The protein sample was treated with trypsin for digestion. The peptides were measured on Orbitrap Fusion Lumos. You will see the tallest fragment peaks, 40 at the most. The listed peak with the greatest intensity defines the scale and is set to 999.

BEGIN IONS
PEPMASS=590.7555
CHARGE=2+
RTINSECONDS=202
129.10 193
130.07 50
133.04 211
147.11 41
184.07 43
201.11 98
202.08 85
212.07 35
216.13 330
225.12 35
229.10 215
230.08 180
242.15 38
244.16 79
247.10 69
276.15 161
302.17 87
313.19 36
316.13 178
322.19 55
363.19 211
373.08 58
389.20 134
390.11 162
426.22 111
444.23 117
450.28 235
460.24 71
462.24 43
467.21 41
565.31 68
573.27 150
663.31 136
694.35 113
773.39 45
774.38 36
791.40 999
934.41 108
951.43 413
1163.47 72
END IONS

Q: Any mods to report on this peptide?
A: The answer is yes: carbamidomethylation on C3.

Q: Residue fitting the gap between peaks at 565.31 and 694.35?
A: With a residue mass of 129.04, glutamate (E) matches the gap of 129.04.

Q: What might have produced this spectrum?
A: NDC(cam)PEDFRK
Estimated confidence: very high

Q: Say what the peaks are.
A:
  147.11 y1+
  450.28 y3+
  565.31 y4+
  694.35 y5+
  791.40 y6+
  951.43 y7+
  230.08 b2+
  390.11 b3+
  129.10 y1-H2O+
  773.39 y6-H2O+
  774.38 y6-NH3+
  934.41 y7-NH3+
  467.21 y7-H2O++
  212.07 b2-H2O+
  373.08 b3-NH3+
  202.08 a2+
  133.04 C(cam) immonium

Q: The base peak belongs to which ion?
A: That's y6+ at m/z 791.40, in other words the last 6 residues (PEDFRK), charge 1+.